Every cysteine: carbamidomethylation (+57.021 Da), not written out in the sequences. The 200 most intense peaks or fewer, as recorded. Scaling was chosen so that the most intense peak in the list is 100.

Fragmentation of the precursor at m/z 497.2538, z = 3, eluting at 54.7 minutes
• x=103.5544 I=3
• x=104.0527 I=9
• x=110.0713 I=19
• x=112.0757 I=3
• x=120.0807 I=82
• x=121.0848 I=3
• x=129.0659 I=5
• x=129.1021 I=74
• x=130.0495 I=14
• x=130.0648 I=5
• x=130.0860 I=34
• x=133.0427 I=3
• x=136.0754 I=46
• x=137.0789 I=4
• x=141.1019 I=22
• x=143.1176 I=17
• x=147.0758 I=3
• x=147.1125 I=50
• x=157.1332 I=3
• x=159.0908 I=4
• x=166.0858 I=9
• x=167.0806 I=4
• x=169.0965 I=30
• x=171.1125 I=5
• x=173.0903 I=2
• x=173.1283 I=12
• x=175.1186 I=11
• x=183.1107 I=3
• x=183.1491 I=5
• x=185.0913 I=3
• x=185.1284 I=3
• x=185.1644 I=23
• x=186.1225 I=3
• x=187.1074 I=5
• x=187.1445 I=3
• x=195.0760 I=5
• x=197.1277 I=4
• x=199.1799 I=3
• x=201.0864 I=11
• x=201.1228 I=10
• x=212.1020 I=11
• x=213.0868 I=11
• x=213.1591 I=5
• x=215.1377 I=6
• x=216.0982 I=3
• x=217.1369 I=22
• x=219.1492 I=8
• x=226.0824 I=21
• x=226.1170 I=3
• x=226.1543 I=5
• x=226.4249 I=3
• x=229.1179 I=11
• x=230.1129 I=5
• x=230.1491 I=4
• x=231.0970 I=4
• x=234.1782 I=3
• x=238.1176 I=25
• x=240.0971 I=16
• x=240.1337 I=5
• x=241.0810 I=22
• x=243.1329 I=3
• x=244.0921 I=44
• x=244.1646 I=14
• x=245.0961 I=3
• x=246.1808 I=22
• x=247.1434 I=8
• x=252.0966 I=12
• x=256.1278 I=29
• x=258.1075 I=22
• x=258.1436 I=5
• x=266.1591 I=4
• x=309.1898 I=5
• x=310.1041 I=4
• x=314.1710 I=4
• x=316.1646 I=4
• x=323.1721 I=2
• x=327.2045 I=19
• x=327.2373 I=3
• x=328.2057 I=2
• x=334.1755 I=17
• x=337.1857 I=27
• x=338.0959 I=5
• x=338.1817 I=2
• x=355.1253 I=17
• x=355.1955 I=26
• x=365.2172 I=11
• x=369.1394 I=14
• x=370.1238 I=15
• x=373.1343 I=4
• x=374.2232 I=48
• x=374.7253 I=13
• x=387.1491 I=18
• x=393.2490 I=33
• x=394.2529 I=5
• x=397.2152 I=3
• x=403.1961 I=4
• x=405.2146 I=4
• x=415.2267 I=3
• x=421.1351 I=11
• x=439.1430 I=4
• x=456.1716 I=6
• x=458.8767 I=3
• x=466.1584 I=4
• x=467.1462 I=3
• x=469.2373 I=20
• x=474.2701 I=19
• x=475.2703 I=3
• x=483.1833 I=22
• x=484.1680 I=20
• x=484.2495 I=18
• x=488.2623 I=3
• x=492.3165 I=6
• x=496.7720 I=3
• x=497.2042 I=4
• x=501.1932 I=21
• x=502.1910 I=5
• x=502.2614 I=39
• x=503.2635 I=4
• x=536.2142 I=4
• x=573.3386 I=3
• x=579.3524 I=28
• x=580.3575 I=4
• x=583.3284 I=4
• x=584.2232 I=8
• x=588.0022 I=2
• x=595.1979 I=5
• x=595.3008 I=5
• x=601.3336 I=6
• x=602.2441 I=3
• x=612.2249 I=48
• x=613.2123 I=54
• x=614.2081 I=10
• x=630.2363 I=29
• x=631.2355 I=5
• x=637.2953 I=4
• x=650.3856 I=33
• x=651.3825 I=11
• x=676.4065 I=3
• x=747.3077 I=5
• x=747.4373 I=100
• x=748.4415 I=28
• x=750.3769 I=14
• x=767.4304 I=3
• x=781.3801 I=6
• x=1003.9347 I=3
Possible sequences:
1) QEENEIPASVFVK (99%)
Mods: none; Molecular formula: C66H104N16O23; Precursor mass error: -4.3 ppm; Matched intensity: 66%; Bonds covered: 11 of 12; Protein match: Caveolae-associated protein 2 (CAVIN2, O95810); Location: 161-173
Peak annotations:
  747.4373 y7
  120.0807 imm F
  129.1021 y1-18
  613.2123 b5-17
  147.1125 y1
  612.2249 b5-18
  374.2232 y7(2+)
  244.0921 int(EN)
  502.2614 int(PASVF)
  130.0860 y1-17
  393.2490 y3
  650.3856 y6
  169.0965 int(PA)
  256.1278 int(PAS)
  630.2363 b5
  748.4415 y7 isotope
  579.3524 y5
  355.1955 int(PASV)
  238.1176 int(PAS-18)
  241.0810 b2-17
  483.1833 b4-18
  258.1075 b2
  246.1808 y2
  141.1019 int(PA-28)
  501.1932 b4
  226.0824 int(EN-18)
  484.1680 b4-17
  387.1491 b3
  334.1755 int(SVF)
  355.1253 int(EEN-18)
  240.0971 b2-18
  370.1238 b3-17
  369.1394 b3-18
  374.7253 y7(2+) isotope
  365.2172 y7-18(2+)
  219.1492 int(VF-28)
  247.1434 int(VF)
  492.3165 y4
  601.3336 int(PASVFV)
  215.1377 int(EI-28)
  187.1074 int(SV)
  240.1337 int(ASV-18)
  230.1129 a2
  258.1436 int(ASV)
  394.2529 y3 isotope
  631.2355 b5 isotope
  503.2635 int(PASVF) isotope
  316.1646 int(SVF-18)
  405.2146 int(ASVF)
  373.1343 int(EEN)
  580.3575 y5 isotope
  197.1277 y3(2+)
  602.2441 a5
  243.1329 int(EI)
  245.0961 int(EN) isotope
  121.0848 imm F isotope
  216.0982 int(EN-28)

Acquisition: Sample from Homo sapiens. Conditions of this sample: clinical group: rheumatoid arthritis; material: CD8+ T cells; method: LC-MS/MS Q Exactive. Fragmentation by HCD.